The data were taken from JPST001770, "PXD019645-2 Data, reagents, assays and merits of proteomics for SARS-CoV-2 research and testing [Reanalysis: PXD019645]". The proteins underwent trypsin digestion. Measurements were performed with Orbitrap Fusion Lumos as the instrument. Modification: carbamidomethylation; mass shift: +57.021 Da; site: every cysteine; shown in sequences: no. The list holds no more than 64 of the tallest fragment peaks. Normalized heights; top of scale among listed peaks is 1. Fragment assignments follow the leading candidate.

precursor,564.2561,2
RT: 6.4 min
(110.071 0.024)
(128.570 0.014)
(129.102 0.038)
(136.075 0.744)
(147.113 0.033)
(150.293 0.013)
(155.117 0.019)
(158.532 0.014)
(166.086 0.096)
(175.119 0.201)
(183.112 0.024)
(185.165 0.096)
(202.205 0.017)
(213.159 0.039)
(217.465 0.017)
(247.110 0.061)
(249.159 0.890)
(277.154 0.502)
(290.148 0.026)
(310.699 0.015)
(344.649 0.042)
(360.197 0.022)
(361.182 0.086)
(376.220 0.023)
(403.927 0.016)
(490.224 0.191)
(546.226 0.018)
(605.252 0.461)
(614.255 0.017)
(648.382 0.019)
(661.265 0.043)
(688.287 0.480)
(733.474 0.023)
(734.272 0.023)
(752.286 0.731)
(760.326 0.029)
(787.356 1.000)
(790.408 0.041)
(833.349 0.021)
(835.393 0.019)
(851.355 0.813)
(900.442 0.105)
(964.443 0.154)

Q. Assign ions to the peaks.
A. 175.119 y1; 290.148 y2; 361.182 y3; 490.224 y4; 605.252 y5; 752.286 y6; 851.355 y7; 964.443 y8; 277.154 b2; 376.220 b3; 688.287 y6-CH4SO; 734.272 y6-H2O; 787.356 y7-CH4SO; 833.349 y7-H2O; 900.442 y8-CH4SO; 249.159 a2; 185.165 int(LV-CO); 213.159 int(LV); 247.110 int(VM[Oxidation]); 360.197 int(LVM[Oxidation]); 136.075 immonium Y

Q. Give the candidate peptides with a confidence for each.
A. YLVM[Oxidation]DEADR (prob. 0.99)